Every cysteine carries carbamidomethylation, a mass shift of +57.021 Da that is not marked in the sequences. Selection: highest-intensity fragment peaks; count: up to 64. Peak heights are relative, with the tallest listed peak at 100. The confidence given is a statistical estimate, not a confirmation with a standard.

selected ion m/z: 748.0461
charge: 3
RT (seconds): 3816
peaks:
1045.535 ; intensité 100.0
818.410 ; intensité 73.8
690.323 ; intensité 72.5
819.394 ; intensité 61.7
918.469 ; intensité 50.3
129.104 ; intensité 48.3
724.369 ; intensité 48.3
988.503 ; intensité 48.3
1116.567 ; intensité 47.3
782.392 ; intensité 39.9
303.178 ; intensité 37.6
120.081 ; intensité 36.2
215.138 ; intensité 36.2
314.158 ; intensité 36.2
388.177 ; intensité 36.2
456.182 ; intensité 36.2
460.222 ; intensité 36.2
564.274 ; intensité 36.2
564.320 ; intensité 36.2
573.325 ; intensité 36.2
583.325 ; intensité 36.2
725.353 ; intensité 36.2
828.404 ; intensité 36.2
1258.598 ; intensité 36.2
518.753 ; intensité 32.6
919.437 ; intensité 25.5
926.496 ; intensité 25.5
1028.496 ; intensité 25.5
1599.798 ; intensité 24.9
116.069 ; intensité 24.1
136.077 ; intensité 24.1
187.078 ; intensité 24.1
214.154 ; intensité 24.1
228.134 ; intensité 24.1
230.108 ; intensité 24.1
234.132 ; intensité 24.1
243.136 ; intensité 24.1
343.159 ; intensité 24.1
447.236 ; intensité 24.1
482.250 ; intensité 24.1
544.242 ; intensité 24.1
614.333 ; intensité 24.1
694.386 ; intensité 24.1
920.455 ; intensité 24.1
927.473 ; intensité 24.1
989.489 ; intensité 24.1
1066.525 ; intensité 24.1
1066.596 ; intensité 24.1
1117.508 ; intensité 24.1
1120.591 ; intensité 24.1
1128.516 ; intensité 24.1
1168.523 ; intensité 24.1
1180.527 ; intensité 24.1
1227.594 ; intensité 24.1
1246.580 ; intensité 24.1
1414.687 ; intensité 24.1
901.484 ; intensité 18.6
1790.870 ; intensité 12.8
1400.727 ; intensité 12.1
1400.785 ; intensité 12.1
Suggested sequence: ESKNPSVLEAAAGAVQNLCAGR (prob. 90%)
Modified residues: only the fixed ones
Chemical formula: C92H156N30O33S
Calculated mass: 2241.1172 Da
Mass error: -0.3 ppm
Share of listed intensity explained: 28%
Bonds covered: 7 of 21
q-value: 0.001
Order taken from the database: E1-S6, V7-A11, A14-V15, N17-C19, A20-R22
Peak annotations: 303.178: y3 | 690.323: y6 | 818.410: y7 | 988.503: y9 | 1045.535: y10 | 1116.567: y11 | 1599.798: y16 | 1028.496: y10-NH3 | 724.369: b7-H2O | 725.353: b7-NH3 | 228.134: internal GAV

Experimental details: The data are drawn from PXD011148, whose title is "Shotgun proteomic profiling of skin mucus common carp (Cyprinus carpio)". The sample was obtained from Cyprinus carpio. Sample details: material: skin mucus; treatment: Ichthyophthirius multifiliis exposure by cohabitation; time: 1 day post-exposure; group: exposed 1 day. Protein digestion was performed with trypsin. Instrument | TripleTOF 5600.